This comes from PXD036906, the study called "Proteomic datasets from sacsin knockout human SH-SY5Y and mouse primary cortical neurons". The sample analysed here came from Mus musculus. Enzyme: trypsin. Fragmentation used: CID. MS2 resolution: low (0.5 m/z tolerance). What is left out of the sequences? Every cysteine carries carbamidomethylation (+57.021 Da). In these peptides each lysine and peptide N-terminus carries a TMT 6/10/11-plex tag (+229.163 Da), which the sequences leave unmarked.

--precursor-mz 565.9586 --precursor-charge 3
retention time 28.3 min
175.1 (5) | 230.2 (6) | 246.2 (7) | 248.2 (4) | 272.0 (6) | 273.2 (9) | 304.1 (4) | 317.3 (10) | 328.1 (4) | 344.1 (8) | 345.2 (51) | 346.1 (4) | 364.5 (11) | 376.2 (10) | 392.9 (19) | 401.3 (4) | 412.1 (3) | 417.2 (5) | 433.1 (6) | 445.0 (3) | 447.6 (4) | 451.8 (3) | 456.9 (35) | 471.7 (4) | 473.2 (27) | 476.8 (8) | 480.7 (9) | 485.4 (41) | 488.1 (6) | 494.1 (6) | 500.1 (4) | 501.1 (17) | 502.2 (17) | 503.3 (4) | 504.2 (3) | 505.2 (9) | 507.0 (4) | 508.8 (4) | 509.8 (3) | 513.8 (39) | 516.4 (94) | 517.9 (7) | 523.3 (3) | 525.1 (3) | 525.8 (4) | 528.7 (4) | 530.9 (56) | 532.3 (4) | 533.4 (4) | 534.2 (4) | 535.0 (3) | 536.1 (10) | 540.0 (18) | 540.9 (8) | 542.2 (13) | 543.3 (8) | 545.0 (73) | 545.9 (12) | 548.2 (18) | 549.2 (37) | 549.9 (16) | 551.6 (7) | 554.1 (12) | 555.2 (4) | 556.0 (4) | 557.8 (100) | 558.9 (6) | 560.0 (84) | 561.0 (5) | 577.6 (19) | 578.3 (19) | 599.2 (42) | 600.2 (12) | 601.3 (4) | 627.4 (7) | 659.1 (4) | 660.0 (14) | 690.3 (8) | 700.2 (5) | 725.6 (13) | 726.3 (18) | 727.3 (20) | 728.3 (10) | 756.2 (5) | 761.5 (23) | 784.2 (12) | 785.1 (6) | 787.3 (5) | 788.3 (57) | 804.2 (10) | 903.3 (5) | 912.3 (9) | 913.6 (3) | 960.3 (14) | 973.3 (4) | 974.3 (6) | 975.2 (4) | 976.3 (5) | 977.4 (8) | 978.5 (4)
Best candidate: AEAPEGQGQGPQAAR [0.99]
Theoretical neutral mass: 1694.8539 Da
Error: +0.0 ppm
Share of listed intensity explained: 33%
Backbone bonds with an ion: 7 of 14
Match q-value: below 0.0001
Neutral mass: 1694.854 Da
Stretches of unproven order: A1-A3, E5-Q9, P11-Q12
Peak identities: [(175.1, "y1"), (246.2, "y2"), (317.3, "y3"), (542.2, "y5"), (599.2, "y6"), (549.9, "y11^2"), (501.1, "b3"), (549.2, "b9^2"), (577.6, "b10^2"), (690.3, "b12^2"), (726.3, "b13^2"), (761.5, "b14^2"), (273.2, "a1"), (473.2, "a3"), (456.9, "y9^2 or b7^2"), (485.4, "y10^2 or b8^2"), (727.3, "b5 or y7"), (784.2, "y8 or b6"), (912.3, "y9 or b7"), (560.0, "p-H2O^3"), (600.2, "y6 isotope")]